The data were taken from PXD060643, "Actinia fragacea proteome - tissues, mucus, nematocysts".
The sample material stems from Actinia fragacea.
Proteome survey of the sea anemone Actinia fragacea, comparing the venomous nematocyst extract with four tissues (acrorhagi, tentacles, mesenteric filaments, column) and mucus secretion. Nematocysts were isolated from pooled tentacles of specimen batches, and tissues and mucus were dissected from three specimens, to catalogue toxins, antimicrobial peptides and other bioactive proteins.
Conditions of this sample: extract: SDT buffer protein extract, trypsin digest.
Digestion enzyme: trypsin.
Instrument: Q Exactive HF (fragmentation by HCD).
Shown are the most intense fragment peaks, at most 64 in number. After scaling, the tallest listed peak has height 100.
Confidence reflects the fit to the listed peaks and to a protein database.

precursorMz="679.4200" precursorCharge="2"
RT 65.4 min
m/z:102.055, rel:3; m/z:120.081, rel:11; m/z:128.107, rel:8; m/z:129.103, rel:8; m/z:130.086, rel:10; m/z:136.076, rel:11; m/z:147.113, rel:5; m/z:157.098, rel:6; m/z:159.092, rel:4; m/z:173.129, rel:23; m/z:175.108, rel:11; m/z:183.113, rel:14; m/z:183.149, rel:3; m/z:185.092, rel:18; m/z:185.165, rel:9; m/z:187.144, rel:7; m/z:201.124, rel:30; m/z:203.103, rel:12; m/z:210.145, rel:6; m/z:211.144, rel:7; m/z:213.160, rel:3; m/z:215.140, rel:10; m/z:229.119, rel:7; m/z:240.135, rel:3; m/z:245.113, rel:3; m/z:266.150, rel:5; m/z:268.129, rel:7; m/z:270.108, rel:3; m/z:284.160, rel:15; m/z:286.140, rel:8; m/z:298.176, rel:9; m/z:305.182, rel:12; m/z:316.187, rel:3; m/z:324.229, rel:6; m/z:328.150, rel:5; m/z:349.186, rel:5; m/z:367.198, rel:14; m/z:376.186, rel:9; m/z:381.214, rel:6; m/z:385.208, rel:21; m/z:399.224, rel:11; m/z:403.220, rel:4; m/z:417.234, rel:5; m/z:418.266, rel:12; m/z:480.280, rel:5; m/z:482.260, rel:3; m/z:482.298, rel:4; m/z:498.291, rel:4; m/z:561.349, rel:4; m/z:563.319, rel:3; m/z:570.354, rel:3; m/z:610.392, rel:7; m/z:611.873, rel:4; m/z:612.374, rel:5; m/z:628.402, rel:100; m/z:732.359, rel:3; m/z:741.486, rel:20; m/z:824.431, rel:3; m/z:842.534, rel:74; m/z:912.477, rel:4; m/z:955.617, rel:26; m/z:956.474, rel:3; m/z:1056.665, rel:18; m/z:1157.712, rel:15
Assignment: VTTTITIPLLGTK (prob. 99%)
Elemental formula: C62H112N14O19; Monoisotopic mass: 1356.8228 Da; Error: +1.9 ppm; Intensity explained: 74%; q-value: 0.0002; Protein: Uncharacterized protein LOC116303313 (LOC116303313, A0A6P8IQZ6); Precursor neutral mass: 1356.825 Da
Marked peaks:
- 129.103: y1-H2O
- 130.086: y1-NH3
- 147.113: y1
- 173.129: a2
- 175.108: int TT-CO
- 183.113: b2-H2O
- 183.149: int IP-CO
- 185.092: int TT-H2O
- 187.144: int TI-CO
- 201.124: b2
- 203.103: int TT
- 211.144: int IP
- 215.140: int TI
- 284.160: b3-H2O
- 298.176: int TTI-H2O
- 305.182: y3
- 316.187: int TTI
- 324.229: int IPL
- 385.208: b4-H2O
- 403.220: b4
- 417.234: int TTTI
- 418.266: y4
- 482.298: int PLLGT
- 498.291: b5-H2O
- 570.354: y11-H2O 2+
- 610.392: y6-H2O
- 628.402: y6
- 741.486: y7
- 842.534: y8
- 955.617: y9
- 1056.665: y10
- 1157.712: y11